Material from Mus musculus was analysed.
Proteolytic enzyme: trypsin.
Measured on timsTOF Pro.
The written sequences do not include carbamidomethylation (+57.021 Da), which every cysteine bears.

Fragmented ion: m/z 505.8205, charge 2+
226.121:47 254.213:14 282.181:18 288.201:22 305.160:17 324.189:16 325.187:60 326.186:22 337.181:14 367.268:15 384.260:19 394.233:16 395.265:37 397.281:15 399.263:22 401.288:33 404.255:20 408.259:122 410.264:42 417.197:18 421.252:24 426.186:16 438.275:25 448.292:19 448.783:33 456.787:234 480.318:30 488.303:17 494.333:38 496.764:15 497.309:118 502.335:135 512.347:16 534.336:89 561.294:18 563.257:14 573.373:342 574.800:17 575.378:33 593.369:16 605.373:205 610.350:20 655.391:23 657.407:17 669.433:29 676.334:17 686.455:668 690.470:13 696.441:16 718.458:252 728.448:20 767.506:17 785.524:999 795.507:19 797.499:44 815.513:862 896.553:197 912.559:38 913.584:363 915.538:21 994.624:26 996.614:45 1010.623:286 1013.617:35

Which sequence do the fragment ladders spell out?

The precursor sits at m/z 505.8205 with charge 2+, so the neutral mass is 1009.626 Da.

The y-ion series, read from the C-terminus, with a start of 19.018 (water plus a proton):
y2 288.201: +269.183 = a gap that may be L/I + R (this step gives no order)
y3 401.288: +113.087 = L/I
y4 502.335: +101.047 = T
y5 573.373: +71.038 = A
y6 686.455: +113.082 = L/I
y7 785.524: +99.069 = V
y8 913.584: +128.060 = Q
From the last y ion up to MH+: 97.05 = P

b series | from N-terminus | start H+ (1.007):
b2 226.121: +225.114 = a gap that may be P + Q (this step gives no order)
b3 325.187: +99.066 = V
b4 438.275: +113.088 = L/I
b6 610.350: +172.075 = a gap that may be A + T (this step gives no order)
Taking water and the last b ion from MH+ leaves 382.27 = an unread stretch

Together the steps give PQVLATL(269.183 Da), with each open stretch written as its mass. Each L may be isoleucine.

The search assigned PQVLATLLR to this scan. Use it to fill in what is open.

- LR: calculated 269.185, observed 269.183
The peptide's calculated mass is 1009.628 Da.

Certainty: 99%
Explained peaks:
| m/z | ion |
|---|---|
| 226.121 | b2 |
| 288.201 | y2 |
| 325.187 | b3 |
| 384.260 | y3-NH3 |
| 399.263 | internal LATL |
| 401.288 | y3 |
| 438.275 | b4 |
| 448.292 | y8-H2O 2+ |
| 448.783 | y8-NH3 2+ |
| 497.309 | precursor-NH3 2+ |
| 502.335 | y4 |
| 573.373 | y5 |
| 610.350 | b6 |
| 669.433 | y6-NH3 |
| 686.455 | y6 |
| 767.506 | y7-H2O |
| 785.524 | y7 |
| 896.553 | y8-NH3 |
| 913.584 | y8 |